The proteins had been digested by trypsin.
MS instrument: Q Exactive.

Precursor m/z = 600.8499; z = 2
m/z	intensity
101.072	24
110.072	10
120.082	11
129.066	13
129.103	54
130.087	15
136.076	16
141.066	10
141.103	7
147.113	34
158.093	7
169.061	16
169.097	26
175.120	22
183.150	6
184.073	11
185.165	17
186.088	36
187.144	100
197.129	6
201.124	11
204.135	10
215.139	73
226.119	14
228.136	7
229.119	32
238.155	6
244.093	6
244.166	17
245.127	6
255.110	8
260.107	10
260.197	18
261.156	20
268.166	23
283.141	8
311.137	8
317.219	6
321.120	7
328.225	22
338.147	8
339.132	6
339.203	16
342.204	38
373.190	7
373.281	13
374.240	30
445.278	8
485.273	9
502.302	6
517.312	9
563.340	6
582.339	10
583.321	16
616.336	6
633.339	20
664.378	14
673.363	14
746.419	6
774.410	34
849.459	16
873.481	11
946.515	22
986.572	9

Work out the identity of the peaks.
147.113 [y1 +K], 204.135 [y2 +G], 317.219 [y3 +L], 374.240 [y4 +G], 445.278 [y5 +A], 616.336 [y7 +GN], 673.363 [y8 +G], 774.410 [y9 +T], 873.481 [y10 +V], 986.572 [y11 +L], 215.139 [b2 +TI], 328.225 [b3 +L], 129.103 [y1-H2O], 130.087 [y1-NH3], 485.273 [y11-NH3++], 197.129 [b2-H2O], 187.144 [a2], 228.136 [internal GLG]

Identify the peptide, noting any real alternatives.
TILVTGGNAGLGK - 0.99